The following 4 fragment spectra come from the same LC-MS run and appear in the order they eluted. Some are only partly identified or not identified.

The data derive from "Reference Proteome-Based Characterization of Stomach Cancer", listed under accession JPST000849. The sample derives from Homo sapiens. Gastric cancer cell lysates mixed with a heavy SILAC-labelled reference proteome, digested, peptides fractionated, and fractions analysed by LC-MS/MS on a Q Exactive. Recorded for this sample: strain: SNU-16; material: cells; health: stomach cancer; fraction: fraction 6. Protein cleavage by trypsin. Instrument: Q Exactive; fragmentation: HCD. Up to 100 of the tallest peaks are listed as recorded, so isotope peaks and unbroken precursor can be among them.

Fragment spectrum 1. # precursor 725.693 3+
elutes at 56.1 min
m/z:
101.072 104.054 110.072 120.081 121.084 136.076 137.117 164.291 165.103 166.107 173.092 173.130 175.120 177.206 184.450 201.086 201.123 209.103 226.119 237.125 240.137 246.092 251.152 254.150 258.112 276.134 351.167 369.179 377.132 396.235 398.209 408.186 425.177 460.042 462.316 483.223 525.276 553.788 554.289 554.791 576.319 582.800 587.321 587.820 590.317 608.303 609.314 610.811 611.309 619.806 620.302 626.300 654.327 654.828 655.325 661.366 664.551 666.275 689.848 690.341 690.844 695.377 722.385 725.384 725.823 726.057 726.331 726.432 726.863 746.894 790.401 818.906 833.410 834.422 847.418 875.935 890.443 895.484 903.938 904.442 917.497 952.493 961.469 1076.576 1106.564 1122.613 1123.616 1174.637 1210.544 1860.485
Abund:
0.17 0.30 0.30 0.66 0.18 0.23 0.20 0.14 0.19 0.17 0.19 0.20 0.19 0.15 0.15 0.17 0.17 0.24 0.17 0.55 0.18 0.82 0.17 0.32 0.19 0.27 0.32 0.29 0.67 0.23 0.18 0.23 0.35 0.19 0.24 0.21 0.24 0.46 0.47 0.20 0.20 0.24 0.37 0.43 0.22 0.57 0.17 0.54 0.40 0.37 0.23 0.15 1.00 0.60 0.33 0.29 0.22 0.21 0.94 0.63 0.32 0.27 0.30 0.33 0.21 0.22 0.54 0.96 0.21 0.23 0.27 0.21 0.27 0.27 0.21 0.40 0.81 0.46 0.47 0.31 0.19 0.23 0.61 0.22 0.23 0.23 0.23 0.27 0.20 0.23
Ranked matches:
1. [Gln->pyro-Glu]-QGLSGGGGSLASGGPGPGHASLSQR (strong)
Modified residues: cyclisation to pyroglutamate on the N-terminus; Formula: C89H143N31O33; Calculated monoisotopic mass: 2174.0465 Da; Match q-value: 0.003; Order taken from the database: Q1-S4, G7-L10, P15-G16, P17-H19, S21-Q24
Peak assignments:
- y1, 175.12
- y5, 590.32
- y6, 661.37
- y9, 952.49
- y11, 1106.56
- y11^2+, 553.79
- y13^2+, 610.81
- y14^2+, 654.33
- y15^2+, 689.85
- y21^2+, 903.94
- b4, 369.18
- b6, 483.22
- b4-H2O, 351.17
- b5-H2O, 408.19
- b9-H2O, 666.28
- a3, 254.15
- Imm-Q, 101.07
- Imm-H, 110.07
- y11^2+ M+1, 554.29
- y11^2+ M+2, 554.79
- y13^2+ M+1, 611.31
- y14^2+ M+1, 654.83
- y14^2+ M+2, 655.33
- y21^2+ M+1, 904.44

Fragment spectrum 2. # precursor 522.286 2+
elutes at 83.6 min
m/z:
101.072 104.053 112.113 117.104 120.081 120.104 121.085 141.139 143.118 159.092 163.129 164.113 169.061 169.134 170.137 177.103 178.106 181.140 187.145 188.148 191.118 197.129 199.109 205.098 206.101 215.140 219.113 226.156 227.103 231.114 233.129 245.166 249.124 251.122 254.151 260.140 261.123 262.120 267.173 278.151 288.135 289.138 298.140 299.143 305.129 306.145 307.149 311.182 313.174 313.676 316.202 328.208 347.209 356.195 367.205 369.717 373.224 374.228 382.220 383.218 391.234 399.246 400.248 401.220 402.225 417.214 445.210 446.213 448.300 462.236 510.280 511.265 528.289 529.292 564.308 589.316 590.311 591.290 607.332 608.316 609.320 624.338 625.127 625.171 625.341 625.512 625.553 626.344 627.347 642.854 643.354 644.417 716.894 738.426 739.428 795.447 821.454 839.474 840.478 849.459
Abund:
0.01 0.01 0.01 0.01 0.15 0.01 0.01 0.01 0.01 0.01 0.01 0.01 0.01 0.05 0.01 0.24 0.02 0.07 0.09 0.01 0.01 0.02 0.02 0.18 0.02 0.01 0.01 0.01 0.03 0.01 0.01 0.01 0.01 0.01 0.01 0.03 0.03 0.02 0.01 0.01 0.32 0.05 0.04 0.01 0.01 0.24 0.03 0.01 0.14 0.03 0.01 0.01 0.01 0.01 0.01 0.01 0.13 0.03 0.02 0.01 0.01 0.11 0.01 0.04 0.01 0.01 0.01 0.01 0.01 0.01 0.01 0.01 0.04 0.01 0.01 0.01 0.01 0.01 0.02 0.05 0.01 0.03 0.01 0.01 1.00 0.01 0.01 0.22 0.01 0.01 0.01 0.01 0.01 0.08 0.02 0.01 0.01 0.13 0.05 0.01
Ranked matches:
1. SFALLEHAR (moderate)
Peak assignments:
- y3, 383.22
- y5, 625.34
- y5^2+, 313.17
- y6, 738.43
- y6^2+, 369.72
- b3, 306.15
- y5-H2O, 607.33
- y5-NH3, 608.32
- b3-H2O, 288.14
- b4-H2O, 401.22
- a3, 278.15
- FA-CO internal, 191.12
- FA internal, 219.11
- Imm-F, 120.08
- Imm-F M+1, 121.09
- b3-H2O M+1, 289.14
- b3 M+1, 307.15
- y5^2+ M+1, 313.68
- b4-H2O M+1, 402.23
- y5-NH3 M+1, 609.32
- y5 M+1, 626.34
- y5 M+2, 627.35
- y6 M+1, 739.43

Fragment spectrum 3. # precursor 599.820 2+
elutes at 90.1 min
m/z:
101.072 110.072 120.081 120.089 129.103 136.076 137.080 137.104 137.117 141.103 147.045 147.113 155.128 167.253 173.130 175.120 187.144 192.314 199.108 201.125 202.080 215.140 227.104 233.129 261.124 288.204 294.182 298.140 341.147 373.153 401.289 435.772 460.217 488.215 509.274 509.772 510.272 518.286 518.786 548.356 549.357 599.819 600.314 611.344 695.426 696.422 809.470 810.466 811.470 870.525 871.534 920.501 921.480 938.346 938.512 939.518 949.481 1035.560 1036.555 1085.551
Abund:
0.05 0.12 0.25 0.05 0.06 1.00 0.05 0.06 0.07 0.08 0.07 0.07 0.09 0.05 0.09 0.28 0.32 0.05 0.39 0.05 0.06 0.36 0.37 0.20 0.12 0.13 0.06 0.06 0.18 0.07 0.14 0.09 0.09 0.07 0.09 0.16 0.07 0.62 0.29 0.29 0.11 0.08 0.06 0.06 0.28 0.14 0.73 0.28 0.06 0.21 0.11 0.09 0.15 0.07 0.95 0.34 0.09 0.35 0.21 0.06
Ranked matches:
1. YPENFFLLR (very strong)
Modified residues: none; Formula: C59H83N13O14; Calculated monoisotopic mass: 1197.6182 Da; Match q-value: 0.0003; Order taken from the database: none
Peak assignments:
- y1, 175.12
- y2, 288.20
- y3, 401.29
- y4, 548.36
- y5, 695.43
- y6, 809.47
- y7, 938.51
- y8, 1035.56
- y8^2+, 518.29
- b2, 261.12
- y7-H2O, 920.50
- y7-NH3, 921.48
- y8-NH3^2+, 509.77
- a2, 233.13
- precursor^2+, 599.82
- PE-CO internal, 199.11
- PE internal, 227.10
- PEN internal, 341.15
- PENF internal, 488.22
- Imm-F, 120.08
- Imm-Y, 136.08
- Imm-Y M+1, 137.08
- y8-NH3^2+ M+1, 510.27
- y8^2+ M+1, 518.79
- y4 M+1, 549.36
- y6 M+1, 810.47
- y6 M+2, 811.47
- y7 M+1, 939.52
- y8 M+1, 1036.56

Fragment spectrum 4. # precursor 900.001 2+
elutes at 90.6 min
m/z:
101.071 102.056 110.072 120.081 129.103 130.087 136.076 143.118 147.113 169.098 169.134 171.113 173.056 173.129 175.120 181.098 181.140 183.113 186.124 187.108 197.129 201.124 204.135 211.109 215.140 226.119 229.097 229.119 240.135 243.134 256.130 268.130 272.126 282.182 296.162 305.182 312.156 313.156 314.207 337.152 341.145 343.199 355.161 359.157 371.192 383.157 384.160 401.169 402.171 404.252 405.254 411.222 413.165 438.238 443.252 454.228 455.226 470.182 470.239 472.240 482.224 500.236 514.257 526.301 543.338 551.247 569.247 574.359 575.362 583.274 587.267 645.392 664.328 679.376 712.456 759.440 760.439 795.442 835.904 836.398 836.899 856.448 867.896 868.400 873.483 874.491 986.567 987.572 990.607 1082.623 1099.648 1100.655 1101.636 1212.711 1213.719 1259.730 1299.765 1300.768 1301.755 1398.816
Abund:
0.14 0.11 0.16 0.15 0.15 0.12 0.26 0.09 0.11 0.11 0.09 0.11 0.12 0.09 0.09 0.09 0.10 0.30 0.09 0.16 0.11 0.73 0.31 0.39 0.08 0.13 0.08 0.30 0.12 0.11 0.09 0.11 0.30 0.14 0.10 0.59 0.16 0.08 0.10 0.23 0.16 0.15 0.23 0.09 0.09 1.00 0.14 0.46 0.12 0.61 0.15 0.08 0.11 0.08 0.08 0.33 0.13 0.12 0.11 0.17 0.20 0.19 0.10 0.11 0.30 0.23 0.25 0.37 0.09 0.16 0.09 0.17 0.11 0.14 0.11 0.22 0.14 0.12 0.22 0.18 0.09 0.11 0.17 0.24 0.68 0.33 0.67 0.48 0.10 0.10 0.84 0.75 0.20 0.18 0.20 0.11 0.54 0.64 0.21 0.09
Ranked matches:
1. EVGDVSILINNAGIVTGK (very strong)
Modified residues: none; Formula: C78H135N21O27; Calculated monoisotopic mass: 1797.9836 Da; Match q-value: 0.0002; Order taken from the database: E1-V2, G3-D4, G13-I14
Peak assignments:
- y1, 147.11
- y2, 204.14
- y3, 305.18
- y4, 404.25
- y6, 574.36
- y7, 645.39
- y8, 759.44
- y9, 873.48
- y10, 986.57
- y11, 1099.65
- y13, 1299.77
- b2, 229.12
- b4, 401.17
- b5, 500.24
- b6, 587.27
- y1-H2O, 129.10
- y1-NH3, 130.09
- y2-H2O, 186.12
- y2-NH3, 187.11
- y9-NH3, 856.45
- y11-NH3, 1082.62
- b2-H2O, 211.11
- b3-H2O, 268.13
- b4-H2O, 383.16
- b5-H2O, 482.22
- a1, 102.06
- a2, 201.12
- a5, 472.24
- GI-CO internal, 143.12
- GI internal, 171.11
- GD internal, 173.06
- VGD internal, 272.13
- SIL internal, 314.21
- GDVS internal, 359.16
- VGDV internal, 371.19
- b4-H2O M+1, 384.16
- b4 M+1, 402.17
- y4 M+1, 405.25
- y6 M+1, 575.36
- y8 M+1, 760.44
- y9 M+1, 874.49
- y10 M+1, 987.57
- y11 M+1, 1100.66
- y13 M+1, 1300.77